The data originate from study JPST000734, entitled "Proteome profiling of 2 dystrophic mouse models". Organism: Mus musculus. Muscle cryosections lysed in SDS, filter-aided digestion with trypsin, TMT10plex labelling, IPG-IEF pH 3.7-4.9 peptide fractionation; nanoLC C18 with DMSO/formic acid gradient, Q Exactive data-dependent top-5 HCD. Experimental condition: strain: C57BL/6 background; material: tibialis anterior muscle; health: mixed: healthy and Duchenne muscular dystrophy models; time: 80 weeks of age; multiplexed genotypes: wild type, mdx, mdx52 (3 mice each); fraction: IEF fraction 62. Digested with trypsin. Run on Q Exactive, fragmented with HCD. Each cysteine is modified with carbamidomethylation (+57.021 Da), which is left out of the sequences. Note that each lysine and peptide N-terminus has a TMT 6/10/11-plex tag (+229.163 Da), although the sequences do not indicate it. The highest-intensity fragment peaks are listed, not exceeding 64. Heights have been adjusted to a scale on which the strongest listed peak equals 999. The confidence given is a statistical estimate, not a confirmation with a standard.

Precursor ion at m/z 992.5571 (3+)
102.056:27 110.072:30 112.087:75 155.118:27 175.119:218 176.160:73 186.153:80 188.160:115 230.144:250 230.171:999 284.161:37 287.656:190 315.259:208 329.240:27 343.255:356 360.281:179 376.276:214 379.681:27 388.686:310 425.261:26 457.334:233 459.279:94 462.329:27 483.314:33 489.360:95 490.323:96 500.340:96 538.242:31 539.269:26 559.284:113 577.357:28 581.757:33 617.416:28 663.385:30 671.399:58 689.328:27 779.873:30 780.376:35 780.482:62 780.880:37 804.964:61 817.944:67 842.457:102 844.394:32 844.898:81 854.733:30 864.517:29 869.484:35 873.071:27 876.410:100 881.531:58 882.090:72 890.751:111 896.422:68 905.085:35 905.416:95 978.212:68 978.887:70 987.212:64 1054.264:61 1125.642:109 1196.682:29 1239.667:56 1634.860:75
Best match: LR(+0.98)PGSGGEKPPDEAPFTYQLK
How sure: strong
PTMs: citrullination on R2
Chemical formula: C127[13C]12H218N29[15N]3O39
Theoretical neutral mass: 2974.6373 Da
Precursor error: +4.1 ppm
Matched intensity: 39%
Protein match: Titin (Ttn, A2ASS6)
Location: 12880-12900
Fragment ions: 376.276 -> y1, 489.360 -> y2, 617.416 -> y3, 780.482 -> y4, 881.531 -> y5, 1125.642 -> y7, 1196.682 -> y8, 1634.860 -> y12, 343.255 -> b1, 500.340 -> b2, 671.399 -> b9^2+, 483.314 -> b2-NH3, 315.259 -> a1, 102.056 -> imm E, 230.171 -> intact tag